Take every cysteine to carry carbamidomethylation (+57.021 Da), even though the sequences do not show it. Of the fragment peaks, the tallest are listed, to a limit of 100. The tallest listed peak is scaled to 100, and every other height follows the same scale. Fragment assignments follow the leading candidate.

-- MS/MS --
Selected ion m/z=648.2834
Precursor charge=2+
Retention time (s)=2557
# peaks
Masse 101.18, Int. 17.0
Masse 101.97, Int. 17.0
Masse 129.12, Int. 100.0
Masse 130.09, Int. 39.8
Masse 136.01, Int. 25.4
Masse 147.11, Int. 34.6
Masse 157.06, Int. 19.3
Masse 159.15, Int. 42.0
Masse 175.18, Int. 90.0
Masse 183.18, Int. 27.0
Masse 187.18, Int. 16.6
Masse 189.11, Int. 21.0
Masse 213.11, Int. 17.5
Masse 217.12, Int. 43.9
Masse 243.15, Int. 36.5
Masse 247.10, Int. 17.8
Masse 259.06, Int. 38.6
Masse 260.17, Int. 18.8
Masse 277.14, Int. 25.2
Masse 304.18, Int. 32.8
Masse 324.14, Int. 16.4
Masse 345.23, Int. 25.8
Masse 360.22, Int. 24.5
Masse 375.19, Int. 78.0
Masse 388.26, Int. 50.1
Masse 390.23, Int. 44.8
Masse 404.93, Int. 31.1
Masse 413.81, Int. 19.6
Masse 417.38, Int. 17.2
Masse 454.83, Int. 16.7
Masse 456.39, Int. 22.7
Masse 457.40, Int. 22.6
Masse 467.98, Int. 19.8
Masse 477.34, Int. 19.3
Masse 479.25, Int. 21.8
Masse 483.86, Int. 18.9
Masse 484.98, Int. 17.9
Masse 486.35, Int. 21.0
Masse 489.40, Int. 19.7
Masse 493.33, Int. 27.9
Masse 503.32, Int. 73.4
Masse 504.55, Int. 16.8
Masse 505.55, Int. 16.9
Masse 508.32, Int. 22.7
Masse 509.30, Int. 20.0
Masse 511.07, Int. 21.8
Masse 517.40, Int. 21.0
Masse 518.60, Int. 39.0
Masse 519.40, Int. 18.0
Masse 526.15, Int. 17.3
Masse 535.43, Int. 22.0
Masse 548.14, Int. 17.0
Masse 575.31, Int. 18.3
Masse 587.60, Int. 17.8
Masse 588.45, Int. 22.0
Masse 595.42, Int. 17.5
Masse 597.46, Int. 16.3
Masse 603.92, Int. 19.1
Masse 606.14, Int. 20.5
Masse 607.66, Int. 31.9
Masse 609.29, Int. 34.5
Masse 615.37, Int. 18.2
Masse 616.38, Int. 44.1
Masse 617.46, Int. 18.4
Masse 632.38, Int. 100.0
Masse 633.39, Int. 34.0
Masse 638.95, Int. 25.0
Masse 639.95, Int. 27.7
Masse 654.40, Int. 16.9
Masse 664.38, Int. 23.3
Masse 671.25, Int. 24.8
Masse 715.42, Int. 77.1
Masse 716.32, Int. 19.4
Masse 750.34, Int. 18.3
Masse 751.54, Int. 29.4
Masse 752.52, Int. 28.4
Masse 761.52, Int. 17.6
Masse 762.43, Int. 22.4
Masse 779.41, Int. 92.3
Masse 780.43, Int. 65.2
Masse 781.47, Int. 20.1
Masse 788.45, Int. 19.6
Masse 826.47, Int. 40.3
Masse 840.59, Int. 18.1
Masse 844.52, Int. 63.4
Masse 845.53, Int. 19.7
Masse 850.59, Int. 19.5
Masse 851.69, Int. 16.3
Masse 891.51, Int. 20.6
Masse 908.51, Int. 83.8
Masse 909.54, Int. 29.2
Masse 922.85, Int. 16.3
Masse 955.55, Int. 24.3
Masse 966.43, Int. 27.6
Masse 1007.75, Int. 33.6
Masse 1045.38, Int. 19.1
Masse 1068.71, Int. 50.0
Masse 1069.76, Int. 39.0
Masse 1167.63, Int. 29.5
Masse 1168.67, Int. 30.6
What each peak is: 175.18 (y1), 304.18 (y2), 375.19 (y3), 503.32 (y4), 632.38 (y5), 779.41 (y6), 390.23 (y6^2), 908.51 (y7), 454.83 (y7^2), 388.26 (b3), 517.40 (b4), 664.38 (b5), 615.37 (y5-NH3), 247.10 (a2), 360.22 (a3), 136.01 (Y immonium), 633.39 (y5 M+1), 909.54 (y7 M+1)
Peptide candidates:
* [-17.0265]-QYLEM[+15.9949]EQAER: 99%
PTMs: cyclisation to pyroglutamate on the N-terminus and oxidation on M5 | Elemental formula: C54H82N14O21S | Monoisotopic mass: 1294.5500 Da | Explained intensity: 28% | Bond coverage: 7 of 9 | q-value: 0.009 | Protein: Mitochondrial inner membrane translocase subunit TIM17, putative (TGME49_312220, S8EUJ4) | Protein positions: 151-160 | Species: Toxoplasma gondii | Order not shown by the fragments: Q1-L3

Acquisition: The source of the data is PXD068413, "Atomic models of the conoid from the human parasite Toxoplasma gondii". The sample analysed here came from Toxoplasma gondii. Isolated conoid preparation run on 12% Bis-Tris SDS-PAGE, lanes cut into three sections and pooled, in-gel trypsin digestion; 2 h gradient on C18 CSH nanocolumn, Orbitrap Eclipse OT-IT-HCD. Proteolysis: trypsin. Acquired on Orbitrap Eclipse. Fragment tolerance: 0.5 m/z.